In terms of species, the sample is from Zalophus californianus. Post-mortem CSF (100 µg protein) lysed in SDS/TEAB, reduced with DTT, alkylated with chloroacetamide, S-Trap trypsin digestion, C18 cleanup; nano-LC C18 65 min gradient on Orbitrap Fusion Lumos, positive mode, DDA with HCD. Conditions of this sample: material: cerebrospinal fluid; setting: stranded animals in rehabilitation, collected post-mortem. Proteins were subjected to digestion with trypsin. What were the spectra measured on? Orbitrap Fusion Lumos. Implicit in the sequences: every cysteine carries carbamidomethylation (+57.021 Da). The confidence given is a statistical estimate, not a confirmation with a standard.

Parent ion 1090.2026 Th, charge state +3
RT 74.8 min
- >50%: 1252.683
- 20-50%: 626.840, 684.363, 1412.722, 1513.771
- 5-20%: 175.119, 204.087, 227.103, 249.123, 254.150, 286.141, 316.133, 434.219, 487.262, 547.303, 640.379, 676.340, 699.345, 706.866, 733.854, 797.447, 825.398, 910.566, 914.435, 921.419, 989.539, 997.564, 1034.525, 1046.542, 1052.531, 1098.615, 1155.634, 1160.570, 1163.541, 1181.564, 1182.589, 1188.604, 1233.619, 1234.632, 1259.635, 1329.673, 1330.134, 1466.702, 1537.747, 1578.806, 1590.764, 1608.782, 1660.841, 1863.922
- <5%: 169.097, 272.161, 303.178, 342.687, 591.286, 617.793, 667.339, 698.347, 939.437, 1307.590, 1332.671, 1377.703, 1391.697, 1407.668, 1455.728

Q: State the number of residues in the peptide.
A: It has 31 residues.

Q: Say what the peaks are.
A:
175.119 y1+
249.123 a2+
286.141 internal AVD
303.178 y3+
316.133 b3-H2O+
342.687 y6++
434.219 y4+
547.303 y5+
591.286 b11++
617.793 b12-H2O++
626.840 y12++
667.339 y6-NH3+
676.340 b13++
684.363 y6+
698.347 y13-NH3++
706.866 y13++
733.854 b14++
797.447 y7+
825.398 b8+
921.419 b9-H2O+
939.437 b9+
997.564 y9+
1034.525 b10-H2O+
1052.531 b10+
1098.615 y10+
1155.634 y11+
1163.541 b11-H2O+
1181.564 b11+
1252.683 y12+
1412.722 y13+
1466.702 b14+
1513.771 y14+
1537.747 b15+
1590.764 b16-H2O+
1608.782 b16+
1660.841 y15+

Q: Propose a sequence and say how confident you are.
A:
1. EFGSPHGINLEAVDAAFTCPGTSLLHIMAGR: confident, 99%

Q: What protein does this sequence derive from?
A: Hemopexin (HPX, A0A6J2C3G1), residues 349 to 379.

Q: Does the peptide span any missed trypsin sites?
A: There are none.

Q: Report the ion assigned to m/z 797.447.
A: Ion: y7+. m/z: 797.447. Corresponds to the last 7 residues (LHIMAGR), charge 1+.

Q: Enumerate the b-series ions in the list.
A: b8, b9, b10, b11, b13, b14, b15 and b16.